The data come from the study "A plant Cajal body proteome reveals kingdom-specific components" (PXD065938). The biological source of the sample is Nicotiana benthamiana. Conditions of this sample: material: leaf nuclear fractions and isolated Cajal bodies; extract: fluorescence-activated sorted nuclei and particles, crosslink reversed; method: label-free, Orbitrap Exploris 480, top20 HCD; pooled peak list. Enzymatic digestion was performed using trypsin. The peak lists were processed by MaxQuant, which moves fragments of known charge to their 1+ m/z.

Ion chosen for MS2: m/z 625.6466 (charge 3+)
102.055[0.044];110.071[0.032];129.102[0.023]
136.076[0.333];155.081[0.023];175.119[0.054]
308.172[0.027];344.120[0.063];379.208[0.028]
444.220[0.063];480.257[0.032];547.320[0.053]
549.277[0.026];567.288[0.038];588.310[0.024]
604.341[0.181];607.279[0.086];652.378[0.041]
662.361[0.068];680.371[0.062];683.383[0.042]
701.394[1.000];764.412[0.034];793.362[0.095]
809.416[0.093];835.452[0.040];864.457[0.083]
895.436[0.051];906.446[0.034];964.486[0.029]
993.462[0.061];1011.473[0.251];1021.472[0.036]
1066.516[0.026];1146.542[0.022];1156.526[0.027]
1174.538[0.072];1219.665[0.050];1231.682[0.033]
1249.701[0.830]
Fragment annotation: immonium E = 102.06 | immonium H = 110.07 | immonium Y = 136.08 | int PG = 155.08 | y1 = 175.12 | b3 = 308.17 | b4 = 379.21 | b5 = 480.26 | y5 = 547.32 | b6-H2O = 549.28 | b6 = 567.29 | y6 = 604.34 | a7 = 652.38 | b7-H2O = 662.36 | b7 = 680.37 | y7-H2O = 683.38 | y7 = 701.39 | b8 = 809.42 | y8 = 864.46 | b10-H2O = 993.46 | b10 = 1011.47 | y10 = 1066.52 | a11 = 1146.54 | b11-H2O = 1156.53 | b11 = 1174.54
Top hit: GLHATSIESDYPGSTLAR, probability 0.99
PTMs: none | Formula: C80H127N23O29 | Precursor mass error: +0.5 ppm | Cleavages seen: 11 of 17 | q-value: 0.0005